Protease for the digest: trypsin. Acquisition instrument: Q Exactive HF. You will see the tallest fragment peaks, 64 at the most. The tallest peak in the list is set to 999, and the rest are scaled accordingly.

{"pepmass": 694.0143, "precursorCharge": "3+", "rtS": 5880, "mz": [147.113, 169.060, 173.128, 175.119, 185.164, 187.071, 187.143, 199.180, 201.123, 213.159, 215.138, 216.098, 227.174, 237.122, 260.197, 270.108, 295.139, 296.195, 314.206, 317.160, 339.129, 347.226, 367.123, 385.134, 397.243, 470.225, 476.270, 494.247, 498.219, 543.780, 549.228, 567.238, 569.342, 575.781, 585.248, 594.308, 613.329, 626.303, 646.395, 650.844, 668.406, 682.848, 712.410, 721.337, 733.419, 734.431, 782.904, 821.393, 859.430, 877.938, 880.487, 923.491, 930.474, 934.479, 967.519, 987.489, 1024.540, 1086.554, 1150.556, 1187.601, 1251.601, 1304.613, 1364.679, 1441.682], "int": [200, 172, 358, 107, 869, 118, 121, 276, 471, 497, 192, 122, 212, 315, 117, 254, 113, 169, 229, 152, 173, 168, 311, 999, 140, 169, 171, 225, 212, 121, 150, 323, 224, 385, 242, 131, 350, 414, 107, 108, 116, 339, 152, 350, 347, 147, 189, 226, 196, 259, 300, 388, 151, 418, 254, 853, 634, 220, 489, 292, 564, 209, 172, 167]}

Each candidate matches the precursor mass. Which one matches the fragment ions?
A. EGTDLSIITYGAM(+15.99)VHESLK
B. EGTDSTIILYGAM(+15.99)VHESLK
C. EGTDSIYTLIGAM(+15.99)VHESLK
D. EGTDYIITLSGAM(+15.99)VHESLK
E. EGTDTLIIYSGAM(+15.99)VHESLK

Best fit: A
Totals of matched b and y ions: 17 for A, 13 for B, 12 for C, 14 for D and 12 for E.

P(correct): 99%
Ion assignments: {"147.11": "y1", "260.20": "y2", "347.23": "y3", "476.27": "y4", "613.33": "y5", "859.43": "y7", "987.49": "y9", "494.25": "y9²⁺", "575.78": "y10²⁺", "1251.60": "y11", "626.30": "y11²⁺", "1364.68": "y12", "682.85": "y12²⁺", "782.90": "y14²⁺", "187.07": "b2", "930.47": "b9", "1150.56": "b11", "923.49": "y9-CH4SO", "1086.55": "y10-CH4SO", "543.78": "y10-CH4SO²⁺", "1187.60": "y11-CH4SO", "594.31": "y11-CH4SO²⁺", "650.84": "y12-CH4SO²⁺", "169.06": "b2-H2O", "270.11": "b3-H2O", "385.13": "b4-H2O", "498.22": "b5-H2O", "585.25": "b6-H2O", "173.13": "internal LS-CO", "187.14": "internal IT-CO", "199.18": "internal II-CO", "201.12": "internal LS", "215.14": "internal IT", "227.17": "internal II", "296.20": "internal LSI-H2O", "314.21": "internal LSI"}
Apparently also in the isolation window: GGTFGSFSTSIGLR/2 at m/z 693.85, with y1 175.12, b3 216.10, y7 733.42, y8 880.49, y9 967.52, y10 1024.54